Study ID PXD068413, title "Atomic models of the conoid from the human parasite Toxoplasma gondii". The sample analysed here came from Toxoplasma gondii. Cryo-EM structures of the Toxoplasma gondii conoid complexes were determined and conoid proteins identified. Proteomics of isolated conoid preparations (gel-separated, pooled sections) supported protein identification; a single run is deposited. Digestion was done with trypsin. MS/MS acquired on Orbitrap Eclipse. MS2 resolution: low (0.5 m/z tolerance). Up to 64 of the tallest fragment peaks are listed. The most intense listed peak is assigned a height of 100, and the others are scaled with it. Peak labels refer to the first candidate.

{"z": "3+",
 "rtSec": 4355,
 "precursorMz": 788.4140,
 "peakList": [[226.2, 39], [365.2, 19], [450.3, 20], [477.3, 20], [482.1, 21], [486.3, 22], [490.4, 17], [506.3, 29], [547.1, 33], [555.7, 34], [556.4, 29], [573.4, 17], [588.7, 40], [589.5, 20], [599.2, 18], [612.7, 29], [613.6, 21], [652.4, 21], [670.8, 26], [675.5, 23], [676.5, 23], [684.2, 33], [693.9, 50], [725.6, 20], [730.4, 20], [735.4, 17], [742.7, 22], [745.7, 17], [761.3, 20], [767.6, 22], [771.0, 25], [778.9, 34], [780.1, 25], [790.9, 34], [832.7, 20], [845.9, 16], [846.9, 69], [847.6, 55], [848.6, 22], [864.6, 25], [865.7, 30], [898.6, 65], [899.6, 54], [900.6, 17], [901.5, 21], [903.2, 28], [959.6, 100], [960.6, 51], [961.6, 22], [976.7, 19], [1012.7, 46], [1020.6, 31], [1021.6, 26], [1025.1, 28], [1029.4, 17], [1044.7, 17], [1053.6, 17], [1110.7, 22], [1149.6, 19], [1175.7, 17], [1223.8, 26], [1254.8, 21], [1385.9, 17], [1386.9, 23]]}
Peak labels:
730.4 y6
898.6 y8
1012.7 y9
486.3 b4
506.3 b9++
1110.7 b10
555.7 b10++
1223.8 b11
612.7 b11++
676.5 b12++
226.2 b2-H2O
864.6 b8-H2O
547.1 b10-H2O++
Assignment: KDNKGPLEEVLQNPAGYSLYK
ID confidence: fairly confident, 90%
Modified residues: none
Molecular formula: C106H167N27O34
Error: +1.4 ppm
Explained intensity: 23%
Cleavages seen: 7 of 20
Taxon: Toxoplasma gondii
Measured neutral mass: 2362.220 Da
Residues whose order the peaks leave open: K1-K4, G5-E9, P14-A15, G16-K21